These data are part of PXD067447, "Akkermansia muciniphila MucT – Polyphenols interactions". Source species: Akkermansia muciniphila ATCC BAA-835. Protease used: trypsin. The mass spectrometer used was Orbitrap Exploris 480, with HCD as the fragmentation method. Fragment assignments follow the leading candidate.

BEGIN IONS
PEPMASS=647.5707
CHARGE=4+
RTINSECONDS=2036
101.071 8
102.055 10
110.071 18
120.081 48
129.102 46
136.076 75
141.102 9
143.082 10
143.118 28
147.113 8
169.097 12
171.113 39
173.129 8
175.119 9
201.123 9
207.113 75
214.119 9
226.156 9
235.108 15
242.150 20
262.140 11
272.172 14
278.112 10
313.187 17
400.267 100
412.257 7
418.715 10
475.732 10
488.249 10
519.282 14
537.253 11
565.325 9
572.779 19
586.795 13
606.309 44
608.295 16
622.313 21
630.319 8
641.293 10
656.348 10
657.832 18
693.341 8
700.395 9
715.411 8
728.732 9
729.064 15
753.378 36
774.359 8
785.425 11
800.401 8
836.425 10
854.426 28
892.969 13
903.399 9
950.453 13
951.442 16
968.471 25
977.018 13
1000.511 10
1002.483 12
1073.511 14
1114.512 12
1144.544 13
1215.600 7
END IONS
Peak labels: 102.06 immonium E, 120.08 immonium F, 129.10 y1-H2O, 136.08 immonium Y, 143.08 AA internal, 143.12 a2, 147.11 y1, 171.11 b2, 207.11 AY-CO internal, 214.12 AAA internal, 235.11 AY internal, 242.15 b3, 262.14 y2, 278.11 YN internal, 313.19 b4, 412.26 b5, 418.72 y8-H2O²⁺, 475.73 y9-H2O²⁺, 519.28 y5, 586.80 b12²⁺, 606.31 y6, 622.31 b13²⁺, 657.83 b14²⁺, 693.34 b15²⁺, 753.38 y7, 836.43 y8-H2O, 854.43 y8, 950.45 y9-H2O, 951.44 y9-NH3, 968.47 y9, 1114.51 y10-NH3
Rank 1: VAAAVETSDKEAAAAAYNTFSSAVDK
Reliability: high, 99%
Other possibilities: none in contention
PTMs: none; Precursor mass error: +3.4 ppm; Bond coverage: 15 of 25; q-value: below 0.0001; Taxon: Akkermansia muciniphila; Stretches of unproven order: V1-A2, E6-A12, A16-Y17, S22-V24